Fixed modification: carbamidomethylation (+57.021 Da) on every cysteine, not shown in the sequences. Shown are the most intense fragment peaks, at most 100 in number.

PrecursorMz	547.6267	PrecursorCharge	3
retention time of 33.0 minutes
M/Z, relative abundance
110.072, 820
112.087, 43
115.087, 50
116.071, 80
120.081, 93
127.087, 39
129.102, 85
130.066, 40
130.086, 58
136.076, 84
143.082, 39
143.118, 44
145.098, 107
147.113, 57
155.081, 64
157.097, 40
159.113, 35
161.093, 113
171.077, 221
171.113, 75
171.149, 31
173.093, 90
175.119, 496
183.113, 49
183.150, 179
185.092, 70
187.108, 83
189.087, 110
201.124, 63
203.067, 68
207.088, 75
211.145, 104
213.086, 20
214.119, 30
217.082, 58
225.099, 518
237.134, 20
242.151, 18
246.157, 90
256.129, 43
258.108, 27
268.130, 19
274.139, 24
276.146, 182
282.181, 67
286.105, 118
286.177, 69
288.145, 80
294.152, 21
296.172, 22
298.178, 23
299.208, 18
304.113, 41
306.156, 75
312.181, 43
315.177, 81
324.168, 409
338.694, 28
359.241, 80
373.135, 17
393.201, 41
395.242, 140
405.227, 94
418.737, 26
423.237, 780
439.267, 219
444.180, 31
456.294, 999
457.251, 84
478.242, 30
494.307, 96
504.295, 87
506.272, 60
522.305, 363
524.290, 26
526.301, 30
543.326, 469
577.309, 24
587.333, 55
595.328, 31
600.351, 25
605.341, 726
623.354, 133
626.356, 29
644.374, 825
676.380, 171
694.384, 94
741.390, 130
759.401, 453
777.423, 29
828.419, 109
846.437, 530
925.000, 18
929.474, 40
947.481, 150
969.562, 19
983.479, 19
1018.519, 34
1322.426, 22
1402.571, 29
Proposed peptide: HSVVVTATSDTSPLAR
Match probability: 0.99
Chemical formula: C69H117N21O25; Precursor error: +3.2 ppm; Intensity explained: 86%; Cleavages seen: 14 of 15; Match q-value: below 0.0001
Assigned peaks: immonium H (110.072), immonium R-NH3 (112.087), int. TA-CO (145.098), int. TA-H2O (155.081), int. SP-CO (157.097), int. SV-CO (159.113), int. TS-CO (161.093), int. TS-H2O (171.077), int. TA (173.093), y1 (175.119), int. VT-H2O (183.113), int. PL-CO (183.150), int. SP (185.092), int. SV (187.108), int. TS (189.087), int. VT (201.124), int. SD (203.067), b2-H2O (207.088), int. PL (211.145), int. DT (217.082), b2 (225.099), y2 (246.157), int. TAT-H2O (256.129), int. TAT (274.139), int. PLA (282.181), int. TSD-H2O (286.105), int. SVV (286.177), a3 (296.172), int. SPL (298.178), int. TSD (304.113), b3-H2O (306.156), b6 2+ (312.181), b3 (324.168), b7-H2O 2+ (338.694), y3 (359.241), a4 (395.242), b4-H2O (405.227), b4 (423.237), y4-NH3 (439.267), y4 (456.294), a5 (494.307), b5-H2O (504.295), b5 (522.305), y5-NH3 (526.301), y5 (543.326), b6-H2O (605.341), b6 (623.354), y6 (644.374), b7-H2O (676.380), b7 (694.384), y7-H2O (741.390), y7 (759.401), b8-H2O (777.423), y8-H2O (828.419), y8 (846.437), y9-H2O (929.474), y9 (947.481), y10 (1018.519)

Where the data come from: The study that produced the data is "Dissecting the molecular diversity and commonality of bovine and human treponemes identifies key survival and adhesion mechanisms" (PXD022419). Recorded for this sample: material: cell pellet. Digestion: trypsin. Instrument of acquisition: Q Exactive.